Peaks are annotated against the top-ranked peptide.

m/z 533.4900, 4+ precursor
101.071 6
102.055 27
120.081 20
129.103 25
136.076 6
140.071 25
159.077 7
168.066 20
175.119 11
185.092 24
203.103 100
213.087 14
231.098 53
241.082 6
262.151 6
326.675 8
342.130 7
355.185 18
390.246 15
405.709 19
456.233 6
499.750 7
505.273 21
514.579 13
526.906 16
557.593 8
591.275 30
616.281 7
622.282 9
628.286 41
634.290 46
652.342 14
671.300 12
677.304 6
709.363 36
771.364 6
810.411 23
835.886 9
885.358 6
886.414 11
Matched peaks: 175.12 (y1+); 262.15 (y2+); 390.25 (y3+); 505.27 (y4+); 652.34 (y5+); 326.68 (y5++); 709.36 (y6+); 355.19 (y6++); 810.41 (y7+); 405.71 (y7++); 456.23 (y8++); 499.75 (y9++); 771.36 (y13++); 514.58 (y13+++); 835.89 (y14++); 557.59 (y14+++); 886.41 (y15++); 591.28 (y15+++); 634.29 (y16+++); 677.30 (y17+++); 231.10 (b2+); 213.09 (b2-H2O+); 342.13 (b3-H2O+); 203.10 (a2+); 159.08 (TG internal); 102.06 (imm(E)); 120.08 (imm(F))
Candidate: TEETEEREESTTGFDKSR, 99%
Monoisotopic mass: 2129.9349 Da
Error: -1.9 ppm
Matched intensity: 73%
Cleavages seen: 14 of 17
From protein: Thyroid hormone receptor-associated protein 3 (THRAP3, Q9Y2W1)
Position in protein: 796-813
Taxon: Homo sapiens

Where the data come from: Origin (species): Homo sapiens. Conditions of this sample: strain: K562; material: nuclear fraction; extract: total protein; method: nanoLC-MS/MS Q Exactive Plus, data-dependent. Fragmentation = HCD.